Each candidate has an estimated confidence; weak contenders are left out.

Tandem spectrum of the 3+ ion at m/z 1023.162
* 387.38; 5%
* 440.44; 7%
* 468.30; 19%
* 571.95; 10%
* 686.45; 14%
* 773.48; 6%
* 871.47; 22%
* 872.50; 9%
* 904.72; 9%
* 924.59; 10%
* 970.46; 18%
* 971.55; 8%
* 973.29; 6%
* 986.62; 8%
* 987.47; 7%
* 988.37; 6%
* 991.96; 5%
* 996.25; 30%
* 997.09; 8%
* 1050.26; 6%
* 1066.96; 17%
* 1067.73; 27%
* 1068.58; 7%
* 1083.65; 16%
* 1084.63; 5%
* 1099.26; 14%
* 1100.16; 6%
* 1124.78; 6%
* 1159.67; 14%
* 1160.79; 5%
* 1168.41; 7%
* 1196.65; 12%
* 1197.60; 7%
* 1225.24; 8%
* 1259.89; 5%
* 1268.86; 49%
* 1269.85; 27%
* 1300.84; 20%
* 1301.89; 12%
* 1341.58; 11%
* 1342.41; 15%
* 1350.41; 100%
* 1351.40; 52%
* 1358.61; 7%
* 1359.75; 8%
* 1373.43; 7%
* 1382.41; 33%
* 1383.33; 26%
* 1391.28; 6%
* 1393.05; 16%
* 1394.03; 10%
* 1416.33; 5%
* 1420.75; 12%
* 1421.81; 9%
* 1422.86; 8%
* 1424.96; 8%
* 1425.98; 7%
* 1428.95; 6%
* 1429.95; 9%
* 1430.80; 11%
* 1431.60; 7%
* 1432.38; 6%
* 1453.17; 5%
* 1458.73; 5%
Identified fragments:
387.38: y3+ +VLR
1099.26: y19++
1300.84: y23++
468.30: b1+ +(+304.21)-Y
871.47: b5+
970.46: b6+ +V
1083.65: b7+ +I
1196.65: b8+ +I
1359.75: b9+ +Y
1458.73: b10+ +V
1159.67: b18++
1341.58: b21++ +M(+15.99)SE
1430.80: a10+
872.50: b5+ iso1
971.55: b6+ iso1
1084.63: b7+ iso1
1197.60: b8+ iso1
Suggested sequence: (+304.21)-YSNSDVIIYVGC(+57.02)GERGNEM(+15.99)SEVLR
ID confidence: firm
Mods: an iTRAQ 8-plex tag on the N-terminus, carbamidomethylation on C12 and oxidation on M19; Molecular formula: C122[13C]7H207N36[15N]O45S2; Monoisotopic mass: 3066.4693 Da; Explained intensity: 24%; Bonds covered: 9 of 23; Residues whose order the peaks leave open: S2-D5, G11-E18, M19-E21, V22-R24

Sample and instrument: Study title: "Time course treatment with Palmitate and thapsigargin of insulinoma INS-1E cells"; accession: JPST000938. organism=Rattus rattus. Sample details: material: INS-1E insulinoma cells; strain: INS-1E. Digest: trypsin. Fragment spectra were generated by CID and measured on LTQ Orbitrap Velos. Fragments were measured at unit resolution, so match them within 0.5 m/z.